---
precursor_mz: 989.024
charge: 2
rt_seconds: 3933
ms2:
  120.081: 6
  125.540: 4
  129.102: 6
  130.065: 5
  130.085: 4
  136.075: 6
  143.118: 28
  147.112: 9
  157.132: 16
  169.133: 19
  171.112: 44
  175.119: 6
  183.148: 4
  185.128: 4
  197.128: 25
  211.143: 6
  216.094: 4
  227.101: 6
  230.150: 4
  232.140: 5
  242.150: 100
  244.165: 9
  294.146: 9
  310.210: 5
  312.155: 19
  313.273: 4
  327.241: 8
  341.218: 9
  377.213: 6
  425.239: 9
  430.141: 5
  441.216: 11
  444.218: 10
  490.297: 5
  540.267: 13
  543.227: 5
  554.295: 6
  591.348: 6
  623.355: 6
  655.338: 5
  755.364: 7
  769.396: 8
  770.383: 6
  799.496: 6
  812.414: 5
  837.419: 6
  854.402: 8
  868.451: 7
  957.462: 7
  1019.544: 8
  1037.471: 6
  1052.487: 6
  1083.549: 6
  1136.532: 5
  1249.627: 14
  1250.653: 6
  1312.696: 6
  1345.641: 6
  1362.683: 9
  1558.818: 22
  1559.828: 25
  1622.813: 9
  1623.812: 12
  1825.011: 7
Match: GIAIPVDLDSQVNTLFM[Oxidation]K (prob. 99%)
Molecular formula: C88H145N21O28S; Calculated monoisotopic mass: 1976.0289 Da; Intensity explained: 59%; Bond coverage: 11 of 17; Taxon: Mus musculus
Labelled peaks:
120.081	imm(F)
129.102	y1-18
130.085	y1-17
143.118	a2
147.112	y1
171.112	b2
230.150	y2-64
242.150	b3
294.146	y2
310.210	internal IPV
312.155	internal PVD
425.239	internal IPVD
441.216	y3
540.267	internal PVDLD
554.295	y4
591.348	y5-64
655.338	y5
769.396	y6
868.451	y7
1019.544	y9-64
1083.549	y9
1362.683	y12-64
1558.818	y14-64
1559.828	y14-64 M+1
1622.813	y14
1623.812	y14 M+1

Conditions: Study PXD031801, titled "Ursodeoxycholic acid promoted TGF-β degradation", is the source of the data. Taxon: Mus musculus. Protease for the digest: trypsin. The fragmentation method was HCD, and the measurements were made on Orbitrap Fusion Lumos.